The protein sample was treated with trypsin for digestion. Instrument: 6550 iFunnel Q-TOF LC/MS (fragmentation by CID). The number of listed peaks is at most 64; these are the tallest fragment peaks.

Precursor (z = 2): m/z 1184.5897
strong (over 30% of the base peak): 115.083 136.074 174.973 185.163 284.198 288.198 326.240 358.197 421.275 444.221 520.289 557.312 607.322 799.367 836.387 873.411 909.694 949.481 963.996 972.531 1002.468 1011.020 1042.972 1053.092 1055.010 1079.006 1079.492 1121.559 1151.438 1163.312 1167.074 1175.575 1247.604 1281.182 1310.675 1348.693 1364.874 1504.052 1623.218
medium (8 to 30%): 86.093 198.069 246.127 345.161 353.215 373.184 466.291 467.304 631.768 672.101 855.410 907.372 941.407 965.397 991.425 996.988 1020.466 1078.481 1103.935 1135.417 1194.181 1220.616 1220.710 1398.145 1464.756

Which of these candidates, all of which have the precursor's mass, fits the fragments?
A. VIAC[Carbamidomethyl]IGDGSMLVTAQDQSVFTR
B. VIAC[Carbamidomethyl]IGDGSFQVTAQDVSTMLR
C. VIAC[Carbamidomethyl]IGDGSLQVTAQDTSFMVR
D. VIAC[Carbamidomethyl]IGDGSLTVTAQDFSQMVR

Select B (VIAC[Carbamidomethyl]IGDGSFQVTAQDVSTMLR).

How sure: almost certain, 99%
Matched peaks:
y10	1121.559
b5	557.312
b12	1247.604
y4	520.289
a2	185.163
y19++	1042.972
y5	607.322
precursor-H2O++	1175.575
y12	1348.693
b4	444.221
b9	873.411
b10-H2O	1002.468
b3	284.198
y8	949.481
y2	288.198
b10	1020.466
b9-H2O	855.410
y11	1220.616